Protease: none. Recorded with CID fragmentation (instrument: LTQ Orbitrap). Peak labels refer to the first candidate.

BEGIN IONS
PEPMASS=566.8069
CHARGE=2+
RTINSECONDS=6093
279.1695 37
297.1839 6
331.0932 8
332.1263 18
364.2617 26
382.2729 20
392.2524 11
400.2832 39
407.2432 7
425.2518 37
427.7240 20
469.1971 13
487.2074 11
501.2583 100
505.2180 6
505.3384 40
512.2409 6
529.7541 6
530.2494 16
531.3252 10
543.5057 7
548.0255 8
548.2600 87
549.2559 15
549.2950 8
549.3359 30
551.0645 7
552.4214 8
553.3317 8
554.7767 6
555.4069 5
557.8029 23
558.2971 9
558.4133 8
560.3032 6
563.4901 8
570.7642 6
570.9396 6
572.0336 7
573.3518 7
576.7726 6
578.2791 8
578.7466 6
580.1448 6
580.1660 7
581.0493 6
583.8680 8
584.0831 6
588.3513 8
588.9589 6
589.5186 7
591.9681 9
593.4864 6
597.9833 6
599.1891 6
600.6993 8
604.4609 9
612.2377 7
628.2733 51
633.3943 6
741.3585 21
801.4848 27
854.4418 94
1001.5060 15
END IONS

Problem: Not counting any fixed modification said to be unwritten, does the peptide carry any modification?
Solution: None.

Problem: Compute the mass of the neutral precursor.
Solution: Take the m/z, subtract 1.00728, multiply what remains by 2, and you get 1131.599 Da.

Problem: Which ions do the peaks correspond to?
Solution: y(2) 279.17, b(3) 332.13, y(3) 392.25, y(4) 505.34, precursor-H2O++ 557.80, precursor-NH3++ 558.30, b(6) 628.27, y(5) 633.39, b(7) 741.36, y(7) 801.48, b(8) 854.44, b(9) 1001.51

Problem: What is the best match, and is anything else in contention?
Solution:
  MEAPAQLLFL (prob. 99%)

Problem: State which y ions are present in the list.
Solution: y2, y3, y4, y5 and y7.

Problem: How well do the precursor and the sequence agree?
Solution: The expected m/z is 566.8072, making the error -0.5 ppm.

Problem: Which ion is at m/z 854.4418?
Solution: The m/z 854.4418 peak is b(8), meaning the first 8 residues (MEAPAQLL), charge 1+.

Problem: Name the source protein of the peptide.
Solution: Immunoglobulin kappa variable 3D-11 (IGKV3D-11, A0A0A0MRZ8), residues 1 to 10 (other genes whose proteins hold it: 4).